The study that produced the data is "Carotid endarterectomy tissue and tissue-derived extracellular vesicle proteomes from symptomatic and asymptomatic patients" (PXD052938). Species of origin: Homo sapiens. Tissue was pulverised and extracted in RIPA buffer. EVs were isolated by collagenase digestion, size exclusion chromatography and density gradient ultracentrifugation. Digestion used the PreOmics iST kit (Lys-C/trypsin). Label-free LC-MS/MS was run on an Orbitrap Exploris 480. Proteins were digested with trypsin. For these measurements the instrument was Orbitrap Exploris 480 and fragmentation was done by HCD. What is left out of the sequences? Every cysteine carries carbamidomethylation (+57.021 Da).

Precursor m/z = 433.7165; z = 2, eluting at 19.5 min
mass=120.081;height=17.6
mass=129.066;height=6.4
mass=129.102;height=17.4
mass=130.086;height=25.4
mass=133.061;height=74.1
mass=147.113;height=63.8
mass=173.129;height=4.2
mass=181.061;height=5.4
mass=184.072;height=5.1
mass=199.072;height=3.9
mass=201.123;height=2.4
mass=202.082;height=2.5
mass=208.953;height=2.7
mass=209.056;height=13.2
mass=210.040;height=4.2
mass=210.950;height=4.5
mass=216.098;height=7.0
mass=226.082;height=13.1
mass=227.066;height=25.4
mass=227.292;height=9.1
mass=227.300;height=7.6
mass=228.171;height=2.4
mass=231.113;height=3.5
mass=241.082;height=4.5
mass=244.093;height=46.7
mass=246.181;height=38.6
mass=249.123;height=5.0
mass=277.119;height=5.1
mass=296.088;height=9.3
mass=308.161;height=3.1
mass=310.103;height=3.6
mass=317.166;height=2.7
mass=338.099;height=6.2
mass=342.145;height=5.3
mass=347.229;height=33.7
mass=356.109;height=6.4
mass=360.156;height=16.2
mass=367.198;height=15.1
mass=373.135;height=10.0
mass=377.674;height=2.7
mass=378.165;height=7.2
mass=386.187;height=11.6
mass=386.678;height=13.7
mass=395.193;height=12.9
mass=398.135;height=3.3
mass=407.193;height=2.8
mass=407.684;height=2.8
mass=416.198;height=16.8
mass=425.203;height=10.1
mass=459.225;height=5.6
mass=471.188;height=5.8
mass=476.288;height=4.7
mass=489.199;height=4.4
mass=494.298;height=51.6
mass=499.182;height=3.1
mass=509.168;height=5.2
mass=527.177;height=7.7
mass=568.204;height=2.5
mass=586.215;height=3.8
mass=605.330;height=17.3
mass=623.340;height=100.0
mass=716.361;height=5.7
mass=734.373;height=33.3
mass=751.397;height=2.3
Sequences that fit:
  DQEFTVK 99%
Elemental formula: C38H59N9O14 | Error: +0.3 ppm | Matched intensity: 67% | Protein: Filamin-A (FLNA, P21333) | Residues: 988-994 | Organism: Homo sapiens | Observed mass: 865.418 Da | Order not fixed by the main ion series: none
Fragment matches:
ion	m/z
imm F	120.081
y(1)-18	129.102
y(1)-17	130.086
y(1)	147.113
int(TV-28)	173.129
int(TV)	201.123
a(2)	216.098
b(2)-18	226.082
b(2)-17	227.066
y(2)-18	228.171
int(FT-18)	231.113
b(2)	244.093
y(2)	246.181
int(FT)	249.123
int(EF)	277.119
y(3)	347.229
b(3)-17	356.109
int(EFT-18)	360.156
y(6)-18^2+	367.198
b(3)	373.135
int(EFT)	378.165
precursor-17^2+	425.203
y(4)-18	476.288
y(4)	494.298
y(5)-18	605.330
y(5)	623.340
y(6)-17	734.373
y(6)	751.397